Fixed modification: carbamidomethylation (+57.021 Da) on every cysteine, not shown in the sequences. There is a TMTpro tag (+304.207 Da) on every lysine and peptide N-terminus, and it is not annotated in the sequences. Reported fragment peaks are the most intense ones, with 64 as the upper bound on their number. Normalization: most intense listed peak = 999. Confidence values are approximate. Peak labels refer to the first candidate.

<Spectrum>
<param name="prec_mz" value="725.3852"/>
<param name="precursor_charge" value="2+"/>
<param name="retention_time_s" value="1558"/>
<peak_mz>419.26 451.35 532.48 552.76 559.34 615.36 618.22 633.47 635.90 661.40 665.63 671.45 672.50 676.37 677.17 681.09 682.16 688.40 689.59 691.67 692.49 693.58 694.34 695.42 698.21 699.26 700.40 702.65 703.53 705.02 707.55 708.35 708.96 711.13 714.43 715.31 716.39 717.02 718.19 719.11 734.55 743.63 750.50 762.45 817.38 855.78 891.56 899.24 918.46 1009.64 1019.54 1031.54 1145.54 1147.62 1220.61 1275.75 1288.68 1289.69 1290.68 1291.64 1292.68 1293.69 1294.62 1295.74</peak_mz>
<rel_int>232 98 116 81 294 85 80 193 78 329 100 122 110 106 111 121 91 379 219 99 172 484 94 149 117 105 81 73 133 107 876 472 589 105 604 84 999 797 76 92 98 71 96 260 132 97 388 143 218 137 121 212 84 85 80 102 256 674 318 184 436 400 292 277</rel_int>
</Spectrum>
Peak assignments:
559.34: y4
688.40: y5
817.38: y6
918.46: y7
1031.54: y8
419.26: b1
532.48: b2
633.47: b3
762.45: b4
891.56: b5
1019.54: b6
1147.62: b7
1275.75: b8
615.36: b3-H2O
716.39: precursor-H2O 2+
689.59: y5 isotope
Best hit: NLTEEQQQR, high, 99%
Modifications: only the fixed ones; Chemical formula: C53[13C]7H101N17[15N]2O22; Theoretical neutral mass: 1448.7544 Da; Precursor mass error: +1.0 ppm; Share of listed intensity explained: 28%; Backbone bonds with an ion: 8 of 8; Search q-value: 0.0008

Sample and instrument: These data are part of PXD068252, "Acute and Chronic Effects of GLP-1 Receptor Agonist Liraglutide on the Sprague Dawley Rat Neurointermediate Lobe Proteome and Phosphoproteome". This one is from Rattus norvegicus. The sample: material: neurointermediate lobe of pituitary; strain: Sprague Dawley; fraction: 10. For digestion, trypsin was used. Instrument: Orbitrap Fusion Lumos, CID. MS2 resolution: low (0.5 m/z tolerance).